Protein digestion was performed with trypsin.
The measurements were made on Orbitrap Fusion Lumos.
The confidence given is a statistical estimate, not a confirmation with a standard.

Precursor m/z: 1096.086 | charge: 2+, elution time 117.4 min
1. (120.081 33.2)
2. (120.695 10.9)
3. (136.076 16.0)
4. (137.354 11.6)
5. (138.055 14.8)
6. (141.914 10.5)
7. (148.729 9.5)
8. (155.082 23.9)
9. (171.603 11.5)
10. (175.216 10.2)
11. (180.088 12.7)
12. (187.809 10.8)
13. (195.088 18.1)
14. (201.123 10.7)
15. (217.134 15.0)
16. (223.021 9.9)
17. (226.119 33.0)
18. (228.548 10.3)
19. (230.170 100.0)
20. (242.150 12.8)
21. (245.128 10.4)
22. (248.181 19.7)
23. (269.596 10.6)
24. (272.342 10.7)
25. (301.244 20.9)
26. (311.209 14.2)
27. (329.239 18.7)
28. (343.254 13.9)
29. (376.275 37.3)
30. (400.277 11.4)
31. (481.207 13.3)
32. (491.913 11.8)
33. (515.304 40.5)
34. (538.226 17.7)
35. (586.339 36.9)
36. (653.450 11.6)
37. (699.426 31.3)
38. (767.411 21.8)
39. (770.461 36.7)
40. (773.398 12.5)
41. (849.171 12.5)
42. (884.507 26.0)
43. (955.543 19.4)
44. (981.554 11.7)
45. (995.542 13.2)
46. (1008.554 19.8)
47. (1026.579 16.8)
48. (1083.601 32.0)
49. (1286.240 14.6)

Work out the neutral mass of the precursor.
Neutral mass: 2190.157 Da; formula: (m/z − 1.00728) × 2.

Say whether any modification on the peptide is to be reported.
Yes, this peptide carries a TMT 6/10/11-plex tag on the N-terminus.

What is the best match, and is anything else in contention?
[TMT6plex]-VADALANAAGHLDDLPGALSA
Confidence: secure
Also possible: n/a

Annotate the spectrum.
226.12 (internal-PGA); 230.17 (cleaved tag); 242.15 (internal-GAL); 301.24 (a1); 329.24 (b1); 400.28 (b2); 481.21 (internal-HLDD); 515.30 (b3); 586.34 (b4); 699.43 (b5); 770.46 (b6); 773.40 (b14-18^2+); 884.51 (b7); 955.54 (b8); 1026.58 (b9); 1083.60 (b10)